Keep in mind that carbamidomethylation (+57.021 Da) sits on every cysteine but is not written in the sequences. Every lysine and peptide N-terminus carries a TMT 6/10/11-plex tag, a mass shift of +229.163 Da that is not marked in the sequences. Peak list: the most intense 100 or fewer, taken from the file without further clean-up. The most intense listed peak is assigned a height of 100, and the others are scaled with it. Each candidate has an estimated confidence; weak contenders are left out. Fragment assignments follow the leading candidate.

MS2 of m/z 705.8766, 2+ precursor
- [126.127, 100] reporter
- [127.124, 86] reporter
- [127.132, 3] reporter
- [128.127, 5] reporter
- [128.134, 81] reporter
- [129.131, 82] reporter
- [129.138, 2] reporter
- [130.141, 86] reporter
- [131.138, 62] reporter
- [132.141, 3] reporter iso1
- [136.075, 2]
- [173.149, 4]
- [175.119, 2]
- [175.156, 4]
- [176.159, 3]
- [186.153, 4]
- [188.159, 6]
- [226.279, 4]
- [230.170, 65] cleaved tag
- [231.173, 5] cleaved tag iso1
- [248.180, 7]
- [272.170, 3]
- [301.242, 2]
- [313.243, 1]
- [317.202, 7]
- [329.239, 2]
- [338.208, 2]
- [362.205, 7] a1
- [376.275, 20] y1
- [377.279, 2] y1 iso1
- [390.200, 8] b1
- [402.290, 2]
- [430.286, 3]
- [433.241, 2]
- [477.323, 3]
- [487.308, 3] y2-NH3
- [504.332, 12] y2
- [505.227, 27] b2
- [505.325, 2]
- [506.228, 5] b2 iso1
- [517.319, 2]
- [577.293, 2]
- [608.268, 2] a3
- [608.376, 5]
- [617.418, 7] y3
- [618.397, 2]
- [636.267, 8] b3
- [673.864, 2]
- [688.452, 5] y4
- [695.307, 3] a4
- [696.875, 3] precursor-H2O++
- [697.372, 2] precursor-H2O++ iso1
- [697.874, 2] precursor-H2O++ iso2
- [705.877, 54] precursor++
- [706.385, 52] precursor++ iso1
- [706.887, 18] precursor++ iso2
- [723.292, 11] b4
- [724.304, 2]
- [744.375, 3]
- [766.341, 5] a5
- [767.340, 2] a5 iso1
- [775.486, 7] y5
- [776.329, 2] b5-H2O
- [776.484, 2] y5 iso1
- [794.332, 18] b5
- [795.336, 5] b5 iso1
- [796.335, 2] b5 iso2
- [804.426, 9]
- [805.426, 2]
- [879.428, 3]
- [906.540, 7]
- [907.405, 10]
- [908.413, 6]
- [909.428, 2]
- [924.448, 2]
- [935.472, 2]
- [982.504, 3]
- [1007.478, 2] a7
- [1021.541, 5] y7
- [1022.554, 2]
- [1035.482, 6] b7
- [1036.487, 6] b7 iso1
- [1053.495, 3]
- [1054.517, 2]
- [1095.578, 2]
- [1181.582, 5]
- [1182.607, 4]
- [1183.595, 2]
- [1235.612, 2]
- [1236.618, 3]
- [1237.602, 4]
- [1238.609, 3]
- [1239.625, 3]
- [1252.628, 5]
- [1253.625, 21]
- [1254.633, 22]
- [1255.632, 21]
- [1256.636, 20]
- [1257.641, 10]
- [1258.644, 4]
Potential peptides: {"CDMSALQK": "near certain, 99%"}
Modifications: only the fixed ones
Elemental formula: C53[13C]8H105N13[15N]2O18S2
Monoisotopic mass: 1409.7413 Da
Precursor mass error: -1.8 ppm
Explained intensity: 77%
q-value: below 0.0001
Protein: SWI/SNF-related matrix-associated actin-dependent regulator of chromatin subfamily A member 2 (SMARCA2, P51531)
Residues: 968-975
Organism: Homo sapiens
Measured neutral mass: 1409.739 Da
Stretches of unproven order: none

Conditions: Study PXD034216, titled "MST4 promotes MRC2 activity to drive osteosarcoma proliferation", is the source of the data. Origin (species): Homo sapiens. Conditions of this sample: strain: SaOS-2; material: osteosarcoma cells; tmt mix: MST4 overexpression and empty vector control, three replicates each. Cleaved with trypsin. Which instrument and fragmentation? Orbitrap Fusion and HCD.